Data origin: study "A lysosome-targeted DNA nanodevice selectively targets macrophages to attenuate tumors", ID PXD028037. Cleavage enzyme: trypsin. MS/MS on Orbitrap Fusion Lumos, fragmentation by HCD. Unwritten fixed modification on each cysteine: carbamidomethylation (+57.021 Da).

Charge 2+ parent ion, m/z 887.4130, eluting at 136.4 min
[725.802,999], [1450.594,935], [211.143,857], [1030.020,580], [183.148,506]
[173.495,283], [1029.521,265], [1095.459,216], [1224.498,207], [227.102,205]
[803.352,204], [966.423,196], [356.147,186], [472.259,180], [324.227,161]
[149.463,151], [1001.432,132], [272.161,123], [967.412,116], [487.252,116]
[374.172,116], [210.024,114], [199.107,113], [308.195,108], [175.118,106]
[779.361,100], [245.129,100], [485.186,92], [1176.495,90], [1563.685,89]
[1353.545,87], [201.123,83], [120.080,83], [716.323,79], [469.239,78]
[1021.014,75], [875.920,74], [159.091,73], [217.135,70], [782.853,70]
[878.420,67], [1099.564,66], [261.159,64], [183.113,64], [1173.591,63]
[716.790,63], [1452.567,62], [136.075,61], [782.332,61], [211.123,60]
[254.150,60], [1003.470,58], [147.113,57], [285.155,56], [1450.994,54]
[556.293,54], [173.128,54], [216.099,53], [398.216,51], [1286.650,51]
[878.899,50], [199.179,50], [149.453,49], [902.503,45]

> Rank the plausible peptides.
IPIPEEEYSCFSFR (secure, 99%)

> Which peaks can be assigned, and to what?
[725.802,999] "y11 2+", [1450.594,935] "y11", [211.143,857] "b2", [1030.020,580] "unassigned", [183.148,506] "a2"
[173.495,283] "unassigned", [1029.521,265] "unassigned", [1095.459,216] "y8", [1224.498,207] "y9", [227.102,205] "internal-PE"
[803.352,204] "y6", [966.423,196] "y7", [356.147,186] "internal-PEE", [472.259,180] "unassigned", [324.227,161] "b3"
[149.463,151] "unassigned", [1001.432,132] "unassigned", [272.161,123] "unassigned", [967.412,116] "unassigned", [487.252,116] "unassigned"
[374.172,116] "unassigned", [210.024,114] "unassigned", [199.107,113] "internal-PE-CO", [308.195,108] "internal-PIP", [175.118,106] "y1"
[779.361,100] "unassigned", [245.129,100] "unassigned", [485.186,92] "internal-PEEE", [1176.495,90] "unassigned", [1563.685,89] "y12"
[1353.545,87] "y10", [201.123,83] "unassigned", [120.080,83] "immonium F", [716.323,79] "y5", [469.239,78] "unassigned"
[1021.014,75] "unassigned", [875.920,74] "unassigned", [159.091,73] "unassigned", [217.135,70] "unassigned", [782.853,70] "unassigned"
[878.420,67] "p-H2O 2+", [1099.564,66] "unassigned", [261.159,64] "unassigned", [183.113,64] "unassigned", [1173.591,63] "unassigned"
[716.790,63] "y11-H2O 2+", [1452.567,62] "unassigned", [136.075,61] "immonium Y", [782.332,61] "y12 2+", [211.123,60] "unassigned"
[254.150,60] "unassigned", [1003.470,58] "unassigned", [147.113,57] "unassigned", [285.155,56] "unassigned", [1450.994,54] "unassigned"
[556.293,54] "y4", [173.128,54] "unassigned", [216.099,53] "unassigned", [398.216,51] "unassigned", [1286.650,51] "unassigned"
[878.899,50] "p-NH3 2+", [199.179,50] "unassigned", [149.453,49] "unassigned", [902.503,45] "unassigned"

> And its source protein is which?
Natural resistance-associated macrophage protein 2 (Slc11a2, P49282), residues 55 to 68.

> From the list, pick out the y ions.
y1, y4, y5, y6, y7, y8, y9, y10, y11 and y12.